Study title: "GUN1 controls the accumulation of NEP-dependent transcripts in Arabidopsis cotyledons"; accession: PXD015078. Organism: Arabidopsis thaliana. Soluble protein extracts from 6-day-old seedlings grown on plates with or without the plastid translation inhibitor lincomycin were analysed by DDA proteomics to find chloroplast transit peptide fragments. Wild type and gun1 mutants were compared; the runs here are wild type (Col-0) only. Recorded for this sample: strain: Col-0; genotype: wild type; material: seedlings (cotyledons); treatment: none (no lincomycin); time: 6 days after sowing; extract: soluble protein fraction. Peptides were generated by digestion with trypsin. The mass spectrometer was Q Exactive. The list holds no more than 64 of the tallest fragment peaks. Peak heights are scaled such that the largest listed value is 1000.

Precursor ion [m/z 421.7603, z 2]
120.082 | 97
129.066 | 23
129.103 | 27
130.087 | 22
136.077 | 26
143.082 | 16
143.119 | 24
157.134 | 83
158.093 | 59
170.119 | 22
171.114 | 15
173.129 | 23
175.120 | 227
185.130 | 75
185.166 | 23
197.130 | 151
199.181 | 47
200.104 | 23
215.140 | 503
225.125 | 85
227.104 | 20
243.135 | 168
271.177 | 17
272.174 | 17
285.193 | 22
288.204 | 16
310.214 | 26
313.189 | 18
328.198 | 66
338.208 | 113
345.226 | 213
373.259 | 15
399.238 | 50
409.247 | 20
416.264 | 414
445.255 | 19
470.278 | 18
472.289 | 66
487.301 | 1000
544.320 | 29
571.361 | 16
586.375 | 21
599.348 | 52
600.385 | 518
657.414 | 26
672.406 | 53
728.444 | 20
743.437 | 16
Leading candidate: ELIAAGLR - very high
Modifications: none
Molecular formula: C37H67N11O11
Mass error: +4.6 ppm
Matched intensity: 81%
Cleavages seen: 6 of 7
Residues whose order the peaks leave open: E1-L2
Peak labels: 487.301 y(5), 600.385 y(6), 215.140 a(2), 416.264 y(4), 175.120 y(1), 345.226 y(3), 243.135 b(2), 338.208 b(3)-H2O, 225.125 b(2)-H2O, 157.134 IA-CO internal, 185.130 IA internal, 328.198 y(3)-NH3, 158.093 y(1)-NH3, 399.238 y(4)-NH3, 143.119 GL-CO internal, 129.066 AG internal, 200.104 AAG internal, 409.247 b(4)-H2O, 470.278 y(5)-NH3, 313.189 IAAG internal, 271.177 y(2)-NH3, 288.204 y(2), 143.082 AA internal, 171.114 GL internal